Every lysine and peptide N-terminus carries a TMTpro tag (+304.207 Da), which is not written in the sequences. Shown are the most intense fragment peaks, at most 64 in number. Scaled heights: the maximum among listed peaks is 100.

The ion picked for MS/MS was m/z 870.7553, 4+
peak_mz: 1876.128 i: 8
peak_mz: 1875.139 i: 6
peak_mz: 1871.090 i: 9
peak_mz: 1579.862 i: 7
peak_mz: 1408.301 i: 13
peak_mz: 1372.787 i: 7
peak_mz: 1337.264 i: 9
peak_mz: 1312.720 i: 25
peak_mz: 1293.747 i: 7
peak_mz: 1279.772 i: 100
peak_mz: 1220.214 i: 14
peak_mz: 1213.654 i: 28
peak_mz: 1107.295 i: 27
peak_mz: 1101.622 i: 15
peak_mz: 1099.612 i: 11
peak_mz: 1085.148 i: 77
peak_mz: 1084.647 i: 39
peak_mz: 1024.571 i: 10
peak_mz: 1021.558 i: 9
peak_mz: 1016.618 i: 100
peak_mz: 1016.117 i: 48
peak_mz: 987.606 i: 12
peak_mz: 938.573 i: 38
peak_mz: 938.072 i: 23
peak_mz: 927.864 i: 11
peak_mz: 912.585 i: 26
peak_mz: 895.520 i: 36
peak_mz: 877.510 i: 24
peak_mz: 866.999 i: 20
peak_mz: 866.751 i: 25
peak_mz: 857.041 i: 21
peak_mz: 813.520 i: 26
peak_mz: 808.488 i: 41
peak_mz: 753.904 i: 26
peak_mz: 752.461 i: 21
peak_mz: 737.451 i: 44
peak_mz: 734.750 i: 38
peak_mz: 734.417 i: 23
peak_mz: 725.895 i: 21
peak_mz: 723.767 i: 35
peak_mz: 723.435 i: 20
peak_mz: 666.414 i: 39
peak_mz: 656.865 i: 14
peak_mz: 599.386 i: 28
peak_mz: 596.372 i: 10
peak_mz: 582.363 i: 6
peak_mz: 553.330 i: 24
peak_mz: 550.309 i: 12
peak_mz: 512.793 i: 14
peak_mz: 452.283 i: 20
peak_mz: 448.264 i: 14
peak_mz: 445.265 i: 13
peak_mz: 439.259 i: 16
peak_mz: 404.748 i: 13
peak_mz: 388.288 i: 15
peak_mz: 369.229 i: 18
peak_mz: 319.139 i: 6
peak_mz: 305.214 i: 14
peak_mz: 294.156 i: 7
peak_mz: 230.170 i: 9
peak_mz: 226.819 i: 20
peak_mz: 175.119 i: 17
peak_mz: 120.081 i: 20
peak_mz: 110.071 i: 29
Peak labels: 175.119 = y1, 599.386 = y5, 813.520 = y7, 912.585 = y8, 1279.772 = y12, 1875.139 = y14, 938.072 = y14(2+), 987.606 = y15(2+), 1016.117 = y16(2+), 1084.647 = y17(2+), 723.435 = y17(3+), 452.283 = b1, 553.330 = b2, 666.414 = b3, 737.451 = b4, 808.488 = b5, 895.520 = b6, 1099.612 = b8, 1213.654 = b9, 1312.720 = b10, 753.904 = b12(2+), 734.417 = b15(3+), 582.363 = y5-17, 877.510 = b6-18, 1024.571 = b7-18, 294.156 = int(VHG), 319.139 = int(FGN), 596.372 = int(YK), 752.461 = int(GVYK), 110.071 = imm. H, 120.081 = imm. F, 305.214 = intact tag, 723.767 = y17(3+) isotope, 734.750 = b15(3+) isotope, 938.573 = y14(2+) isotope, 1016.618 = y16(2+) isotope, 1085.148 = y17(2+) isotope, 1876.128 = y14 isotope
Ranked matches: {"FTIAASFGNVHGVYKPGNVVLTPTILR": "99%"}
Mods: only the fixed ones; Elemental formula: C150[13C]14H261N37[15N]4O41; Theoretical neutral mass: 3478.9950 Da; Precursor error: -0.8 ppm; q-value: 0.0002; Precursor neutral mass: 3478.992 Da

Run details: For digestion, trypsin was used. The spectra were recorded on Orbitrap Fusion Lumos.